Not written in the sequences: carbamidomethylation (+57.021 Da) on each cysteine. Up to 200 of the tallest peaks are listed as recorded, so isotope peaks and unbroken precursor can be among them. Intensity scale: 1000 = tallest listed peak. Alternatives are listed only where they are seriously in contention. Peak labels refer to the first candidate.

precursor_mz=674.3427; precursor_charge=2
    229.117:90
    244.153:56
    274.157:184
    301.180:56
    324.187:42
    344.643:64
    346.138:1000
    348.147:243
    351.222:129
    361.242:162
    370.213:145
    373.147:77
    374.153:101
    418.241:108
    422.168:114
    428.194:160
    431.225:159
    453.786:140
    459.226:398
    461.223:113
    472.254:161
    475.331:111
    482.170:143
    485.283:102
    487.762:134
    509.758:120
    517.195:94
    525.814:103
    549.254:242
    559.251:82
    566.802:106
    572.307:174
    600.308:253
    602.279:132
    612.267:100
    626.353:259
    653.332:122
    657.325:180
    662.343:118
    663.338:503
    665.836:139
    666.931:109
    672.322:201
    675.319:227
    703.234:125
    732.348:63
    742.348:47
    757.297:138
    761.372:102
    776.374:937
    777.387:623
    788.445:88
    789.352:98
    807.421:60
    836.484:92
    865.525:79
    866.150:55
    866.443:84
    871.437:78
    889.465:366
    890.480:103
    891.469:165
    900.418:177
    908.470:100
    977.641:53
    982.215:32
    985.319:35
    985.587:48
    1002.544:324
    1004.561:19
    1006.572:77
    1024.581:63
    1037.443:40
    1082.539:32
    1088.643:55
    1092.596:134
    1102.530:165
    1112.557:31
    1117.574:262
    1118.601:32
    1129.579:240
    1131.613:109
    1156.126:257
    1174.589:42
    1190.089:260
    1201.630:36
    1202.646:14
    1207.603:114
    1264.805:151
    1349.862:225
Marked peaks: y5+ 549.25, y6+ +I 662.34, y7+ +N 776.37, y8+ +L 889.47, y9+ +L 1002.54, y10+ +D 1117.57, y11+ +G 1174.59, b3+ +[+26.0157]-FGD 346.14, b4+ +L 459.23, b5+ +L 572.31, y8-H2O+ 871.44, a4+ 431.23, precursor-NH3++ 665.84
Putative peptide: [+26.0157]-FGDLLNIDDTAK (90%)
Mods: an acetaldehyde adduct on the N-terminus | Theoretical neutral mass: 1346.6718 Da | Precursor mass error: -0.7 ppm | Intensity explained: 31% | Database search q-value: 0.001 | Protein match: Sorbin and SH3 domain-containing protein 1 (SORBS1, Q9BX66) | Position in protein: 777-788 | Measured neutral mass: 1346.671 Da | Order not fixed by the main ion series: D8-K12

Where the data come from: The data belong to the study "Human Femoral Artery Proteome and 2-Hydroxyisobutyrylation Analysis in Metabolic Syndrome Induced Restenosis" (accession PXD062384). The sample derives from Homo sapiens. Proteins were digested with trypsin. For these measurements the instrument was timsTOF Pro. The peak lists were processed by MaxQuant, which moves fragments of known charge to their 1+ m/z.